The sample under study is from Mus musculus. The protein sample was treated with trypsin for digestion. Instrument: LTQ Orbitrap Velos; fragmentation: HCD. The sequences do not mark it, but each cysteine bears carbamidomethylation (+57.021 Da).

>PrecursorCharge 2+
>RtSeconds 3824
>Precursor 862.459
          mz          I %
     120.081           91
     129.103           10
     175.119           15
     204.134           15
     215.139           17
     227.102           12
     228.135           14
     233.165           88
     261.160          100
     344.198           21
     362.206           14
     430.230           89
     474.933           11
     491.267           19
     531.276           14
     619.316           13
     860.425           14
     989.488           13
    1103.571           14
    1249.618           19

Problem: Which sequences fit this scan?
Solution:
1. IFLTFLEELSTPEGK, probability 0.95
2. IFTLFLEELSTPEGK, probability 0.05
These differ by one swap of neighbours.

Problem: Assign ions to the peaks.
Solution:
120.081 → imm(F)
129.103 → y1-H2O
204.134 → y2
215.139 → int LT
227.102 → int PE
233.165 → a2
261.160 → b2
344.198 → int FLT-H2O
362.206 → int FLT
430.230 → y4
531.276 → y5
860.425 → y8
989.488 → y9
1249.618 → y11

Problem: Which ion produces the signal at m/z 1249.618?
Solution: Assignment for m/z 1249.618: y11, i.e. the last 11 residues (FLEELSTPEGK), charge 1+.

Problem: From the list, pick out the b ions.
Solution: b2.

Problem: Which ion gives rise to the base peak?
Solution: It is b2 at m/z 261.160: the first 2 residues (IF), charge 1+.

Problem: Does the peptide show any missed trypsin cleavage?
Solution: It has none.